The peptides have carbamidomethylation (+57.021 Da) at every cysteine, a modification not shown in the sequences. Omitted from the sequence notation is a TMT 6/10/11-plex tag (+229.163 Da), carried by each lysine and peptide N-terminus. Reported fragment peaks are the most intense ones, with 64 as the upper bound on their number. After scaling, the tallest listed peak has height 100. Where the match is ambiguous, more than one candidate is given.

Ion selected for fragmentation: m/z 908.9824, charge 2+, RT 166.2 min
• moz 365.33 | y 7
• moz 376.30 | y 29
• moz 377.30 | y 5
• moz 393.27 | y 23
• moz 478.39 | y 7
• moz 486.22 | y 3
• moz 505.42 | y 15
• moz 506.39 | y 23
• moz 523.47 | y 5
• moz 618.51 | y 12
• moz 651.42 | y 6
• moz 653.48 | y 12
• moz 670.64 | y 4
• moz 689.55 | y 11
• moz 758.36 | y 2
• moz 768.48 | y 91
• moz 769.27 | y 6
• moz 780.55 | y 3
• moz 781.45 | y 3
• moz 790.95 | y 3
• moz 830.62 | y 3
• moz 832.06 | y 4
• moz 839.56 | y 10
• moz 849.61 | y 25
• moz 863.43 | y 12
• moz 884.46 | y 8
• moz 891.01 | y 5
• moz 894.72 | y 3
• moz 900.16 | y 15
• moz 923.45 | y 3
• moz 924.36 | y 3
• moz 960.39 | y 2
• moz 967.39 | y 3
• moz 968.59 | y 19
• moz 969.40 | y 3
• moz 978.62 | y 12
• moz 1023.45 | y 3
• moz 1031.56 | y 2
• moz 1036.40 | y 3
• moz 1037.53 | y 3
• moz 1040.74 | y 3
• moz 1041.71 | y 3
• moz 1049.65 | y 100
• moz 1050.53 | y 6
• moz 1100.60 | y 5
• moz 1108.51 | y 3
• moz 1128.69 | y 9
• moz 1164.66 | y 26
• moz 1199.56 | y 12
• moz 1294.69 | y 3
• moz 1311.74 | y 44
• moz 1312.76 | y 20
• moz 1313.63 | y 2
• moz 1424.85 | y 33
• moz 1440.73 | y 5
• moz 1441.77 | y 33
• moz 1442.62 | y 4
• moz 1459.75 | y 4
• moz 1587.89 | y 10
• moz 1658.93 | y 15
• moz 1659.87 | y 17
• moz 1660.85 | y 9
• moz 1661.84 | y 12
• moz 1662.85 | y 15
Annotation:
m/z 376.30: y1
m/z 505.42: y2
m/z 618.51: y3
m/z 689.55: y4
m/z 849.61: y5
m/z 978.62: y6
m/z 1049.65: y7
m/z 1164.66: y8
m/z 1311.74: y9
m/z 1424.85: y10
m/z 393.27: b1
m/z 506.39: b2
m/z 653.48: b3
m/z 768.48: b4
m/z 839.56: b5
m/z 968.59: b6
m/z 1128.69: b7
m/z 1199.56: b8
m/z 1312.76: b9
m/z 1441.77: b10
m/z 1031.56: y7-H2O
m/z 365.33: a1
m/z 478.39: a2
m/z 1100.60: a7
m/z 900.16: precursor-H2O^2
m/z 377.30: y1 iso1
m/z 969.40: b6 iso1
m/z 1050.53: y7 iso1
m/z 1313.63: b9 iso1
m/z 1442.62: b10 iso1
Peptide matches:
  YIFDAECALEK	0.99
Chemical formula: C77[13C]8H131N15[15N]2O24S
Calculated mass: 1815.9483 Da
Precursor error: +1.1 ppm
Bond coverage: 10 of 10
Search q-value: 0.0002
From protein: DNA polymerase alpha catalytic subunit (POLA1, P09884)
Species: Homo sapiens
Neutral mass: 1815.950 Da

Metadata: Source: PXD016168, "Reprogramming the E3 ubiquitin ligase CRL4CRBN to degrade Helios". The sample was taken from Homo sapiens. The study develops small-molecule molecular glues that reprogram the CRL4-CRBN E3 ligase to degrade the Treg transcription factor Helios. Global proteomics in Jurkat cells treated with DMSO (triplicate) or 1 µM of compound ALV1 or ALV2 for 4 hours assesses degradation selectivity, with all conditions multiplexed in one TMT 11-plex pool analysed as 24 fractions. Sample details: run type: fraction series; strain: Jurkat; material: cells; health: T-cell acute lymphoblastic leukemia cell line; time: 4 hours; tmt channels: vehicle (DMSO) x3, ALV1 1 µM, ALV2 1 µM; fraction: 20. The digest was prepared with trypsin. MS instrument: Orbitrap Fusion Lumos | fragmentation: CID. The fragment scans are low resolution (about ±0.5 m/z).